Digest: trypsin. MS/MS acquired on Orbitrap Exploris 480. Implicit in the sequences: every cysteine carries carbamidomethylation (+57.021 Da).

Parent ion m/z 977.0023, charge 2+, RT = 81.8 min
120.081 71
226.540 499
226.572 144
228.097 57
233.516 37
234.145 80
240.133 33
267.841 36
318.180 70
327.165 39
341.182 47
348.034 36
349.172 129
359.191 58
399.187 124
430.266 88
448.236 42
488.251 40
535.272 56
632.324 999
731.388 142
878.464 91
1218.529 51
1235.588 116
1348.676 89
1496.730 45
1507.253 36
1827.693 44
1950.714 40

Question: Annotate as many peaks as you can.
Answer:
  234.145 y2 +SK
  349.172 y3 +D
  448.236 y4 +V
  535.272 y5 +S
  632.324 y6 +P
  731.388 y7 +V
  878.464 y8 +F
  1235.588 y11 +NNE
  1348.676 y12 +I
  327.165 b4-H2O
  318.180 internal GLF
  359.191 internal STGL
  399.187 internal PSVD
  120.081 imm. F

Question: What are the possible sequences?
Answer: {"VSTGLFINNEFVPSVDSK": "99%"}

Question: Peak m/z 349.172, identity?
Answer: Ion: y3. m/z: 349.172. Corresponds to the last 3 residues (DSK), charge 1+.

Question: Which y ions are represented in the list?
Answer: y2, y3, y4, y5, y6, y7, y8, y11 and y12.

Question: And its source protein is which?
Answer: Aldehyde dehydrogenase domain-containing protein (FOMPIDRAFT_1168103, S8DXK2, Fomitopsis schrenkii), residues 19 to 36.

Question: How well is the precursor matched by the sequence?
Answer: The theoretical m/z is 977.0018, which gives an error of +0.5 ppm.